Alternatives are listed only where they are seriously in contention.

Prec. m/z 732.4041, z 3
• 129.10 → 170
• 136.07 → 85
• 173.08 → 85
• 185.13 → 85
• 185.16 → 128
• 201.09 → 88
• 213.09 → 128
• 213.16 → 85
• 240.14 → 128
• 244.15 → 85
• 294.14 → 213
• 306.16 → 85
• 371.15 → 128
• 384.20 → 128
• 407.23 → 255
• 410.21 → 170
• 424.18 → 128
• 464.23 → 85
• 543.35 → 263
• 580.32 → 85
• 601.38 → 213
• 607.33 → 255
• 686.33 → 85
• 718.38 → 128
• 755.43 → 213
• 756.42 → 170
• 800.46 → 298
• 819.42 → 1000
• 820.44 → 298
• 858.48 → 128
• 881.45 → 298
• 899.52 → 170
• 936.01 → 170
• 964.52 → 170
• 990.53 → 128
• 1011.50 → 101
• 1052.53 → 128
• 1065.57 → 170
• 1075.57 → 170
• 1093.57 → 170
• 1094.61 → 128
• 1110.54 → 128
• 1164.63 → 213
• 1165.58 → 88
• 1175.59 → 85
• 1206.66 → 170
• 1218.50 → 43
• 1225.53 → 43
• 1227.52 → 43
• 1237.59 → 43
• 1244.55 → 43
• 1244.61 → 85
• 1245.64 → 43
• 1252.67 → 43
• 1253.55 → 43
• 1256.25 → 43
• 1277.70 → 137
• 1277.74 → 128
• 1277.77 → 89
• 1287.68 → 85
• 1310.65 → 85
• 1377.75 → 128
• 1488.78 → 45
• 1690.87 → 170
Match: VILSFFEKEIAVPDSIIM[Oxidation]K, 90%
Backbone bonds with an ion: 7 of 18 | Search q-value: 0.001 | Observed mass: 2194.190 Da | Order not shown by the fragments: V1-F6, E7-E9, P13-I16, M18-K19
Identified fragments:
129.10	y1-H2O
185.16	a2
294.14	y2
407.23	y3
410.21	y7^2
819.42	y7
1075.57	b9-H2O
1093.57	b9
1206.66	b10
1277.70	b11
1488.78	y13

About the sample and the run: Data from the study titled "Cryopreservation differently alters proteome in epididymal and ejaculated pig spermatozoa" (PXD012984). Organism of origin: Sus scrofa domesticus. Experimental condition: material: spermatozoa. Digestion was done with trypsin. Source instrument: TripleTOF 5600.